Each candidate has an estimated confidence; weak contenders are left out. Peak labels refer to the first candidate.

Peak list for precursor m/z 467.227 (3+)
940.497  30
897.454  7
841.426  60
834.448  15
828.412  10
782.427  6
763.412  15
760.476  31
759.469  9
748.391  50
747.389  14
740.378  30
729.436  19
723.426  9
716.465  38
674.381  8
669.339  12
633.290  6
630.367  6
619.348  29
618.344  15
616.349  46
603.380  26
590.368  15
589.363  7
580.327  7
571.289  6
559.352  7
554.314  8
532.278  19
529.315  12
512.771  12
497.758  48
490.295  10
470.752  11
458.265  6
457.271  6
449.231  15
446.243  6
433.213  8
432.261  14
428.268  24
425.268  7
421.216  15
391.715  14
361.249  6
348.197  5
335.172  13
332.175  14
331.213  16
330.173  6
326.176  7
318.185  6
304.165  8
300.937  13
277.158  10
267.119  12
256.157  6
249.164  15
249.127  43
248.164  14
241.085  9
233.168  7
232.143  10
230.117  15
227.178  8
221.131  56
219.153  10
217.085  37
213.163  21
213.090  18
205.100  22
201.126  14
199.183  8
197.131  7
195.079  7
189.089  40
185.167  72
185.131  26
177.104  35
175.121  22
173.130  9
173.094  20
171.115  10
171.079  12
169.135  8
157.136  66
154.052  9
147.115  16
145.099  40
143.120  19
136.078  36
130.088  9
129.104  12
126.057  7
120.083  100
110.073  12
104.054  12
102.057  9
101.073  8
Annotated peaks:
- 175.121: y1
- 304.165: y2
- 433.213: y3
- 532.278: y4
- 669.339: y5
- 335.172: y5^2
- 782.427: y6
- 391.715: y6^2
- 897.454: y7
- 449.231: y7^2
- 497.758: y8^2
- 332.175: y8^3
- 571.289: y9^2
- 241.085: b2-18
- 102.057: a1
- 110.073: Imm-H
- 120.083: Imm-F
Call: EEFPDLHVEER
Probability correct: 99%
Modified residues: none
Monoisotopic mass: 1398.6416 Da
Intensity explained: 18%
Bonds covered: 9 of 10
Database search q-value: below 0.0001
Measured neutral mass: 1398.659 Da
Order not fixed by the main ion series: none
Further peaks fit a co-eluting peptide: GFLSTPVGR [z=2] - b2 205.100, y2 232.143, b3 318.185, y3 331.213, y4 428.268, y5 529.315, y6 616.349, y7 729.436

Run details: Recorded for this sample: material: bacterial cells; medium: meat simulation medium; time: exponential growth phase. Proteolytic enzyme: trypsin. Measured on Q Exactive HF-X (HCD).